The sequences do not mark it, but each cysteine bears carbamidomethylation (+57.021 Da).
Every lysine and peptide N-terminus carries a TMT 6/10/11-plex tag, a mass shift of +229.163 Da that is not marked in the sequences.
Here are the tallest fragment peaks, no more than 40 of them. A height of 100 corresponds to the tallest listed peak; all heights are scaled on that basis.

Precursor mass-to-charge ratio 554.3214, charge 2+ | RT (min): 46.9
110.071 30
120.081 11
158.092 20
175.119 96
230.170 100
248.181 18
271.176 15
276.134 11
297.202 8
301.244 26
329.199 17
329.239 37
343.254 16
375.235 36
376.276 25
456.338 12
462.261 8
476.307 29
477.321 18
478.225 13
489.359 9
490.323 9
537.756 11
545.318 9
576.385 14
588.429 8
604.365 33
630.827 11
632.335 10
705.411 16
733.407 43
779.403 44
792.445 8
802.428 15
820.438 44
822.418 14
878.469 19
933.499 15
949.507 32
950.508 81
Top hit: VFQESIR
Chance of being right: 0.60
Alternative assignments: VFQESLR (confidence 0.35)
Peak assignments for the first candidate:
110.071 30 ?
120.081 11 imm F
158.092 20 y1-NH3
175.119 96 y1
230.170 100 tag ion
248.181 18 ?
271.176 15 y2-NH3
276.134 11 int(FQ)
297.202 8 ?
301.244 26 a1
329.199 17 ?
329.239 37 b1
343.254 16 ?
375.235 36 y3
376.276 25 ?
456.338 12 ?
462.261 8 ?
476.307 29 b2
477.321 18 ?
478.225 13 ?
489.359 9 ?
490.323 9 ?
537.756 11 ?
545.318 9 p-H2O++
576.385 14 ?
588.429 8 ?
604.365 33 b3
630.827 11 ?
632.335 10 y5
705.411 16 a4
733.407 43 b4
779.403 44 y6
792.445 8 a5
802.428 15 b5-H2O
820.438 44 b5
822.418 14 ?
878.469 19 ?
933.499 15 ?
949.507 32 ?
950.508 81 ?

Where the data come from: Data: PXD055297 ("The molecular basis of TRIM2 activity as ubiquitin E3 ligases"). Species listed for the study: Homo sapiens and Mus musculus. The sample: method: TMT isobaric labelling, high pH reversed-phase fractionation, nanoLC-MS/MS DDA; fraction: fraction 11. Proteolysis was carried out with trypsin. Fragment ions were generated by HCD.